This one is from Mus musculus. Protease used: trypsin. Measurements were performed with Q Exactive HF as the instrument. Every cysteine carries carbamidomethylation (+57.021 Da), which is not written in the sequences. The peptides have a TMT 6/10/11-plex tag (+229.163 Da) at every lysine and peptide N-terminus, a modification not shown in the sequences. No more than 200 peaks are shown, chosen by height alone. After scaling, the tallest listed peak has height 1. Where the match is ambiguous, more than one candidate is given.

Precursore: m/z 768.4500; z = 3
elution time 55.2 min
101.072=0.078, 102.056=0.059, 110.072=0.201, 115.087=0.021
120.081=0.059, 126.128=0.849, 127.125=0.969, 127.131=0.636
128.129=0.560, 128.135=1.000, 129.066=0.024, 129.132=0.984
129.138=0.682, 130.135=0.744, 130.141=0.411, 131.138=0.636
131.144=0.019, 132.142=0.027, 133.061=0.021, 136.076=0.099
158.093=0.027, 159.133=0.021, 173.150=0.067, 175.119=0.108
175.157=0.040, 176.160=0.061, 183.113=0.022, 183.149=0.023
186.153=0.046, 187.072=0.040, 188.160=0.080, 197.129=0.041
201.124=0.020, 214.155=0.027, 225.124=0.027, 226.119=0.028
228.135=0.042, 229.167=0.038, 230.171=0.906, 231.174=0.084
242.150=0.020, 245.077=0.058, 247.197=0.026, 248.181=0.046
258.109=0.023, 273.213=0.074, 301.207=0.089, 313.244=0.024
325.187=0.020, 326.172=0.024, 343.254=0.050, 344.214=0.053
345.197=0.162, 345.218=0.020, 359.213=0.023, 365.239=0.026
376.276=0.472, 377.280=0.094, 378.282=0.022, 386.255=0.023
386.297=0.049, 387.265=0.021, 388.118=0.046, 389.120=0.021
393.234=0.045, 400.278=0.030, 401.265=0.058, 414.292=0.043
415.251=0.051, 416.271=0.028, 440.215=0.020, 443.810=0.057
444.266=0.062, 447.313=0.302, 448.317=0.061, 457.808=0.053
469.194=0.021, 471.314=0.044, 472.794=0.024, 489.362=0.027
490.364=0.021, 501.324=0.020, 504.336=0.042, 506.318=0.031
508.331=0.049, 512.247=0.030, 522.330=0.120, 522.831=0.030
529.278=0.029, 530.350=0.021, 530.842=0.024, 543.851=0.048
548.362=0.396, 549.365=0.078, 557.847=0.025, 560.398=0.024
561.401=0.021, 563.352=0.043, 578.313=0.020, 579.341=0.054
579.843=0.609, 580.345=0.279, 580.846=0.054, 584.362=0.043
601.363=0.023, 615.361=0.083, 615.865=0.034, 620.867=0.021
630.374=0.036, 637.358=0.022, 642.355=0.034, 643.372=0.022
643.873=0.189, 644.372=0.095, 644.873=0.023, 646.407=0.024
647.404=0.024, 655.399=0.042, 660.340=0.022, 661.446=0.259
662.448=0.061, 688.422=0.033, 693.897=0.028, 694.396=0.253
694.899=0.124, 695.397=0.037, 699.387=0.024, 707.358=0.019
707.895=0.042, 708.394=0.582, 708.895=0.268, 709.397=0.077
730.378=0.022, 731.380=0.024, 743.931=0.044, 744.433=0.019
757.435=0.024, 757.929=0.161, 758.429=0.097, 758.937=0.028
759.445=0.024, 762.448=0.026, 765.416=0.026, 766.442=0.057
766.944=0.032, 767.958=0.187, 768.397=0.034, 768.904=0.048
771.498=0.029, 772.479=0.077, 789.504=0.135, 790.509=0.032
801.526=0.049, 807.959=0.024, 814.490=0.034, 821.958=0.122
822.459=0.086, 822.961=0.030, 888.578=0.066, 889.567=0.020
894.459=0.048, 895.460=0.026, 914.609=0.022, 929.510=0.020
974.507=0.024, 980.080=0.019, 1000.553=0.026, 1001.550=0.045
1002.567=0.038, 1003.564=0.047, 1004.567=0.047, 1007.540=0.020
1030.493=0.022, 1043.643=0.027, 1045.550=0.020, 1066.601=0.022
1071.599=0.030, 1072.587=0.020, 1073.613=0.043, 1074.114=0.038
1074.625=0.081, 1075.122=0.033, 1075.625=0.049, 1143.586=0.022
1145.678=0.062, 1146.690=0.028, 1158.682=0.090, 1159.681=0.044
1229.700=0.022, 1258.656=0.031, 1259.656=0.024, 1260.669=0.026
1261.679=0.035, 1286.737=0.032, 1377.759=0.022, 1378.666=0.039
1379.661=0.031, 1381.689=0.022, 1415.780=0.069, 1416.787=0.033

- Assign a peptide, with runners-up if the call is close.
  DVKLEDAGEVQLTAK
Certainty: highly likely, 90%
Next best: none found

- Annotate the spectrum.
  376.276 y1
447.313 y2
548.362 y3
661.446 y4
789.504 y5
888.578 y6
1145.678 y9
980.080 y14²⁺
345.197 b1
444.266 b2
801.526 b3
401.265 b3²⁺
914.609 b4
457.808 b4²⁺
1043.643 b5
522.330 b5²⁺
1158.682 b6
579.843 b6²⁺
615.361 b7²⁺
1286.737 b8
643.873 b8²⁺
1415.780 b9
708.394 b9²⁺
757.929 b10²⁺
821.958 b11²⁺
530.350 y3-H2O
771.498 y5-H2O
772.479 y5-NH3
699.387 b9-H2O²⁺
416.271 a2
762.448 precursor-H2O³⁺
129.066 int. AG
187.072 int. DA
214.155 int. QL-CO
228.135 int. VQ
242.150 int. QL
245.077 int. ED
258.109 int. AGE
101.072 Imm-Q
102.056 Imm-E
230.171 cleaved tag
126.128 reporter ion
127.125 reporter ion
127.131 reporter ion
128.129 reporter ion
128.135 reporter ion
129.132 reporter ion
129.138 reporter ion
130.135 reporter ion
130.141 reporter ion
131.138 reporter ion
131.144 reporter ion
132.142 reporter ion+i
231.174 cleaved tag+i
377.280 y1+i
378.282 y1+2i
448.317 y2+i
522.831 b5²⁺+i
549.365 y3+i
580.345 b6²⁺+i
580.846 b6²⁺+2i
615.865 b7²⁺+i
644.372 b8²⁺+i
644.873 b8²⁺+2i
662.448 y4+i
708.895 b9²⁺+i
709.397 b9²⁺+2i
758.429 b10²⁺+i
758.937 b10²⁺+2i
759.445 b10²⁺+3i
790.509 y5+i
822.459 b11²⁺+i
822.961 b11²⁺+2i
1146.690 y9+i
1159.681 b6+i
1416.787 b9+i

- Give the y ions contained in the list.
  y1, y2, y3, y4, y5, y6, y9 and y14.